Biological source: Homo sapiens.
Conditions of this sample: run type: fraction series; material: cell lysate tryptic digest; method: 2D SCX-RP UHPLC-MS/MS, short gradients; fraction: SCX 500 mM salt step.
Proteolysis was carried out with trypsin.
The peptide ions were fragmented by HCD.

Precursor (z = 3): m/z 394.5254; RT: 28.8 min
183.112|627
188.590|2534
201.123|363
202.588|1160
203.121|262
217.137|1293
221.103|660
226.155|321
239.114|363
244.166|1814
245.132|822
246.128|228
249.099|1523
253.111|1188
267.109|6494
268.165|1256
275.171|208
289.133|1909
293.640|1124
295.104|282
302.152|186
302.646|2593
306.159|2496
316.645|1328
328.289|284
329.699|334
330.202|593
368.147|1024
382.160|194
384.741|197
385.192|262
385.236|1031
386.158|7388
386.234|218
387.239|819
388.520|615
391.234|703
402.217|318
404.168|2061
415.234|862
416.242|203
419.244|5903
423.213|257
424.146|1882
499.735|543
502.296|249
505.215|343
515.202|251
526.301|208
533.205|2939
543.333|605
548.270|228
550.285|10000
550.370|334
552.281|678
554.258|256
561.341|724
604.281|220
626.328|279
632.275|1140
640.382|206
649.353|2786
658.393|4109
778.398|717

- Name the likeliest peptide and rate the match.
  HEHQ[Deamidated]VMLMR
Conf.: almost certain, 99%
Close rivals: none found

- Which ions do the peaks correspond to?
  {"202.588": "b3++", "217.137": "internal-ML-CO", "239.114": "a2", "245.132": "internal-ML", "249.099": "b2-H2O", "267.109": "b2", "289.133": "y2-NH3", "306.159": "y2", "316.645": "b5++", "382.160": "b6++", "386.158": "b3-H2O", "388.520": "parent-H2O+++", "402.217": "y3-NH3", "404.168": "b3", "419.244": "y3", "505.215": "a4", "515.202": "b4-H2O", "533.205": "b4", "550.285": "y4", "604.281": "a5", "632.275": "b5", "649.353": "y5", "778.398": "y6"}

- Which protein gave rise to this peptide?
  Non-POU domain-containing octamer-binding protein (NONO, Q15233), residues 305 to 313.

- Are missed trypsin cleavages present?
  There are none.

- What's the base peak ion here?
  The annotation at m/z 550.285 is y4, which stands for the last 4 residues (MLMR), charge 1+.